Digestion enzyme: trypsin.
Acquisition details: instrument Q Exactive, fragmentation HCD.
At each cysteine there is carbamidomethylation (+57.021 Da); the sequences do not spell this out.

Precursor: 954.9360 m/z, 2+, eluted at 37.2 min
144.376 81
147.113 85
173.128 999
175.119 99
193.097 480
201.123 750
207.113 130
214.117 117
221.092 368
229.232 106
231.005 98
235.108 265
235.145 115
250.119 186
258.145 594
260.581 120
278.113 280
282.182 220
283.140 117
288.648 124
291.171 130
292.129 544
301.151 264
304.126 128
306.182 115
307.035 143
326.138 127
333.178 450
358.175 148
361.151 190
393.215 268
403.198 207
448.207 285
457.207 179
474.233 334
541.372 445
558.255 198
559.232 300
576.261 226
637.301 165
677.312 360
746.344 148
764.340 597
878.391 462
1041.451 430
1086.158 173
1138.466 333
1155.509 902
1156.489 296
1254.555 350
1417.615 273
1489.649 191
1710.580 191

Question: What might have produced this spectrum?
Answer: SLGYAYVNYNSTQDGEK (0.99)

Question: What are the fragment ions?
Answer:
  173.128 a2
  1155.509 y10
  201.123 b2
  764.340 y7
  258.145 b3
  292.129 int GYA
  193.097 int GY-CO
  878.391 y8
  333.178 y3
  1041.451 y9
  221.092 int GY
  677.312 y6
  1254.555 y11
  474.233 b5-H2O
  1138.466 y10-NH3
  559.232 y5-NH3
  448.207 y4
  278.113 int NY
  1417.615 y12
  235.108 int YA
  576.261 y5
  403.198 b4-H2O
  558.255 y5-H2O
  250.119 int NY-CO
  637.301 b6-H2O
  746.344 y7-H2O
  207.113 int YA-CO
  214.117 int VN
  147.113 y1

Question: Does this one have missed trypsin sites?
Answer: It has none.

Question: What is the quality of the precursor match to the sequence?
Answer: The calculated m/z equals 954.9341; accordingly, the error equals +1.9 ppm.